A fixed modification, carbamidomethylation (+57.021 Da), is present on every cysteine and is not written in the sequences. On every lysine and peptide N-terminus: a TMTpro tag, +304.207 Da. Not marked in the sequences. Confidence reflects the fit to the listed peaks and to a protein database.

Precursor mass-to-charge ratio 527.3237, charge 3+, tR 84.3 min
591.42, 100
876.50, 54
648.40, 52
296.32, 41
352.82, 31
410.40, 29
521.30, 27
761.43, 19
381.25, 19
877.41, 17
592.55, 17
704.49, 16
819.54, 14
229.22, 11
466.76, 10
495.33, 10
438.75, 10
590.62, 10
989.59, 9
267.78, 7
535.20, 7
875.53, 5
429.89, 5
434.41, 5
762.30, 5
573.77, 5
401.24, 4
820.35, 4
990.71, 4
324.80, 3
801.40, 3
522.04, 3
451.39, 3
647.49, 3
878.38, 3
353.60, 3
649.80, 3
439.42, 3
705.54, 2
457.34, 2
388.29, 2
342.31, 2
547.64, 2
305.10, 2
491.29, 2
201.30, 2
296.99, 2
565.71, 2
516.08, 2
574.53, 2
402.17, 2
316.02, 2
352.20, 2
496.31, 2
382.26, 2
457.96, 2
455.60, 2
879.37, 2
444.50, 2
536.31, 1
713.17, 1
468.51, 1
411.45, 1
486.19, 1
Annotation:
451.39	y1
267.78	y2++
591.42	y3
296.32	y3++
704.49	y4
352.82	y4++
819.54	y5
410.40	y5++
466.76	y6++
535.20	b2
648.40	b3
761.43	b4
381.25	b4++
876.50	b5
438.75	b5++
989.59	b6
495.33	b6++
401.24	y5-H2O++
429.89	b5-H2O++
521.30	precursor-H2O+++
536.31	b2 13C
592.55	y3 13C
705.54	y4 13C
762.30	b4 13C
820.35	y5 13C
877.41	b5 13C
990.71	b6 13C
Top hit: ETLIDLGT(-h2o)K (probable)
Modified residues: dehydration on T8; Chemical formula: C59[13C]14H124N12[15N]4O21; Calculated monoisotopic mass: 1578.9478 Da; Explained intensity: 83%; Bonds covered: 7 of 8; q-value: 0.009; Residues whose order the peaks leave open: E1-T2

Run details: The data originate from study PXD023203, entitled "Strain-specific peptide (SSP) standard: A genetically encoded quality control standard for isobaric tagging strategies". The sample was taken from Mus musculus. The sample: material: liver; mixed channels: liver from 8 mouse strains (129S1/SvImJ, A/J, C57BL/6J, CAST/EiJ, NOD/ShiLtJ, NZO/HlLtJ, PWK/PhJ, WSB/EiJ). The protease used was trypsin. Instrument = Orbitrap Eclipse; fragmentation = CID. Fragment m/z values are accurate only to about 0.5.